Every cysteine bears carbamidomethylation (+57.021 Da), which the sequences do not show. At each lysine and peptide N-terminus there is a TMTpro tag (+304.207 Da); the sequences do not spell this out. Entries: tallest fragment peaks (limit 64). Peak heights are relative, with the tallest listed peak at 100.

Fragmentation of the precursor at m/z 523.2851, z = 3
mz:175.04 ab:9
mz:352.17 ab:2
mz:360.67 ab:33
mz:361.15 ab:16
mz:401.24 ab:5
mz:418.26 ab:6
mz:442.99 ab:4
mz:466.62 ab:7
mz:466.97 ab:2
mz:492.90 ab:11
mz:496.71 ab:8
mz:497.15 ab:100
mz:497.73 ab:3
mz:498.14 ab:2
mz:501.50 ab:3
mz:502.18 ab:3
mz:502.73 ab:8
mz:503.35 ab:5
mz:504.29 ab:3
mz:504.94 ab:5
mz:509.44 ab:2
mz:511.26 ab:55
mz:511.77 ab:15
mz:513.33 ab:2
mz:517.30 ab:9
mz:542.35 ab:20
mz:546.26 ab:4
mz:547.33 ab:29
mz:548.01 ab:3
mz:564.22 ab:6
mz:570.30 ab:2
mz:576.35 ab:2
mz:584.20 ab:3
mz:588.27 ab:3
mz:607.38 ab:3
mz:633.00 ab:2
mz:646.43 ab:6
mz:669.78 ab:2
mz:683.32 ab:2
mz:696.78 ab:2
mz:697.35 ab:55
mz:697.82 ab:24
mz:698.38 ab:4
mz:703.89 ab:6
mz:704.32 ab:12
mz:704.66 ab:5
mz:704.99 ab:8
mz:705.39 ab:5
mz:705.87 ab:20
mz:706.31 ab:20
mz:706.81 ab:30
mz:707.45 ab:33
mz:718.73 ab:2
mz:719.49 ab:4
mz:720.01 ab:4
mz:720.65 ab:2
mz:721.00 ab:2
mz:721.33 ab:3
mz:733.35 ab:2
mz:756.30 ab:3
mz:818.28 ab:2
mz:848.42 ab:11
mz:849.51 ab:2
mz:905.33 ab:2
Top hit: IEVSDRYPER, very strong, 99%
Modified residues: only the fixed ones
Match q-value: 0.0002
Source protein: Regulatory protein (KY5_5875c, A0A291QHH1)
Peak annotations:
m/z 511.26: y8 2+
m/z 697.35: b9 2+
m/z 360.67: y5 2+
m/z 547.33: b2
m/z 848.42: b5
m/z 175.04: y1
m/z 517.30: precursor-H2O 3+
m/z 564.22: y4
m/z 646.43: b3
m/z 401.24: y3
m/z 546.26: y4-H2O
m/z 849.51: b5 13C
m/z 905.33: y7-NH3

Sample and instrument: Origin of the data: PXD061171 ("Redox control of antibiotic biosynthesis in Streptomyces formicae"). This one is from Streptomyces formicae. Sample details: material: whole-cell biomass; medium: SFM agar; time: 5 days growth. The protease used was trypsin. Peptides were fragmented with CID and the spectra were recorded on Orbitrap Eclipse. The fragment scans are low resolution (about ±0.5 m/z).